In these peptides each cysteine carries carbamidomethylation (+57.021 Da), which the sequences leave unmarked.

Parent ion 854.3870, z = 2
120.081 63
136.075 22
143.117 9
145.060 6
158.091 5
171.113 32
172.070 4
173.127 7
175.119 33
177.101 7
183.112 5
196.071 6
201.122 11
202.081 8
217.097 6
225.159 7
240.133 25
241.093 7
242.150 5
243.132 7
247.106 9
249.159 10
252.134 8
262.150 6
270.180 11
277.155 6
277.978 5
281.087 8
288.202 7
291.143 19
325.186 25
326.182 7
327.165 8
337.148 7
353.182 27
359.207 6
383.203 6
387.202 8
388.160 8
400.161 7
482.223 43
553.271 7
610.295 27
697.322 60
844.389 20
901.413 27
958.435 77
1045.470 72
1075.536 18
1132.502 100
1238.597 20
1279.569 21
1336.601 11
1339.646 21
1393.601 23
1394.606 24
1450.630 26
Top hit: GSLGGGFSSGGFSGGSFSR
Confidence: 0.99
Molecular formula: C73H106N22O26
Share of listed intensity explained: 66%
Backbone bonds with an ion: 15 of 18
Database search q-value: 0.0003
Protein: Keratin, type I cytoskeletal 10 (KRT10, P13645)
Protein positions: 41-59
Residues the ladder does not order: G1-S2, G15-F17
Ion assignments:
imm F 120.08
LG-CO internal 143.12
b2 145.06
y1-NH3 158.09
LG internal 171.11
GGG internal 172.07
SL-CO internal 173.13
y1 175.12
SL-H2O internal 183.11
SL internal 201.12
SGG internal 202.08
b3-H2O 240.13
y2 262.15
y5 553.27
y6 610.30
y7 697.32
y8 844.39
y9 901.41
y10 958.44
y11 1045.47
y12 1132.50
y13 1279.57
y14 1336.60
y15 1393.60
y15 iso1 1394.61
y16 1450.63

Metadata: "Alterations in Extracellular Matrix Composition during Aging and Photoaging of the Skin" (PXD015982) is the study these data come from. Species of origin: Homo sapiens. Conditions of this sample: material: skin, inner arm (sun-protected). Cleavage enzyme: trypsin. The data come from LTQ Orbitrap Velos.